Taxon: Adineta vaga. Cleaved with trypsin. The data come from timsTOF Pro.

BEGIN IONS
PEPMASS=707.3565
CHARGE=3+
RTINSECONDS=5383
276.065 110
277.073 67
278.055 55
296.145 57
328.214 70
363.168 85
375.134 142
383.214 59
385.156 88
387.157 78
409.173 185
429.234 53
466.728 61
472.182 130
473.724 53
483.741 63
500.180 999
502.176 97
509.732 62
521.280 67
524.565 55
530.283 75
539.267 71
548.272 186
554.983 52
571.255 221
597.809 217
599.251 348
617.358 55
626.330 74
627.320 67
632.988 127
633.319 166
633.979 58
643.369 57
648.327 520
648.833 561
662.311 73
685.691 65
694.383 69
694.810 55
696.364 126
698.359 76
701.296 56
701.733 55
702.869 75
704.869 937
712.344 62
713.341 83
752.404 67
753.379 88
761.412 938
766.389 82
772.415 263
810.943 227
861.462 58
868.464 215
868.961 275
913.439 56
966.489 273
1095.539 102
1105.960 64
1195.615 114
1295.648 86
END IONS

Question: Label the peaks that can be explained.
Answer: 276.065 = int(C[+57.0215]D), 375.134 = int(C[+57.0215]DV), 383.214 = y3, 385.156 = b3, 483.741 = y8++, 500.180 = b4, 530.283 = y4, 539.267 = y9-H2O++, 548.272 = y9++, 571.255 = a5, 597.809 = y10++, 599.251 = b5, 626.330 = y5-NH3, 643.369 = y5, 648.327 = y11++, 648.833 = y11++ isotope, 696.364 = y12-NH3++, 704.869 = y12++, 712.344 = b6, 752.404 = y13-H2O++, 761.412 = y13++, 772.415 = y6, 810.943 = y14++, 868.464 = y15++, 868.961 = y15++ isotope, 966.489 = y8, 1095.539 = y9, 1295.648 = y11

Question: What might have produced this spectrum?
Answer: [-17.0265]-QLC[+57.0215]DVILTVEGHELFAHR - 99%

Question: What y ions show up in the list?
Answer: y3, y4, y5, y6, y8, y9, y10, y11, y12, y13, y14 and y15.

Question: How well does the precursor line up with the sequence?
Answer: Expected m/z 707.3580; deviation -2.1 ppm.